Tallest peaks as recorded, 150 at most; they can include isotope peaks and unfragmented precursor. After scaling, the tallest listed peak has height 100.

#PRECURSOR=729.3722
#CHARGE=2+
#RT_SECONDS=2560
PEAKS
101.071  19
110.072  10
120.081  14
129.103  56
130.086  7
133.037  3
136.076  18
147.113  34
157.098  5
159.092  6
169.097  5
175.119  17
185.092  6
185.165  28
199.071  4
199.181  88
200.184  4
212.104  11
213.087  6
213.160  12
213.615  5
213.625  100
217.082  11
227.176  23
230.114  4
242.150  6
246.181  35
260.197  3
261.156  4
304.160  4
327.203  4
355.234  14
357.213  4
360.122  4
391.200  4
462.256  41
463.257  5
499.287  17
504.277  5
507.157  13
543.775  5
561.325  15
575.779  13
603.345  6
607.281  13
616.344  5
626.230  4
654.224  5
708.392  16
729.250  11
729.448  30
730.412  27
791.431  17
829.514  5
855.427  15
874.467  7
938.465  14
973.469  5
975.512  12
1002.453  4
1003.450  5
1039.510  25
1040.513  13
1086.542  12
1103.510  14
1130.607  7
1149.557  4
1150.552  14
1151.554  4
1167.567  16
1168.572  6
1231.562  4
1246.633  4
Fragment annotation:
101.071  immonium Q
120.081  immonium F
129.103  y1-H2O+
130.086  y1-NH3+
147.113  y1+
199.181  a2+
200.184  a2+ M+1
227.176  b2+
246.181  y2+
355.234  b3+
357.213  y3-H2O+
462.256  y4+
463.257  y4+ M+1
561.325  y5+
607.281  y10-H2O++
708.392  y6+
791.431  y7-CH4SO+
855.427  y7+
938.465  y8-CH4SO+
1039.510  y9-CH4SO+
1040.513  y9-CH4SO+ M+1
1103.510  y9+
1167.567  y10-CH4SO+
1168.572  y10-CH4SO+ M+1
1231.562  y10+
Best hit: LIQTM[+15.9949]M[+15.9949]FVSEVK
Confidence: 99%
Chemical formula: C64H108N14O20S2
Calculated mass: 1456.7306 Da
Precursor error: -0.5 ppm
Intensity explained: 50%
Backbone bonds with an ion: 8 of 11
Taxon: Homo sapiens
Observed mass: 1456.730 Da
Stretches of unproven order: T4-M5, S9-E10
Further peaks fit a co-eluting peptide: VLDDGELLVQQTK (2+, m/z 729.40): b2+ 213.160, y4+ 504.277, y5+ 603.345, y7+ 829.514, y10+ 1130.607

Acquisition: The proteins underwent trypsin digestion. Fragmented using HCD.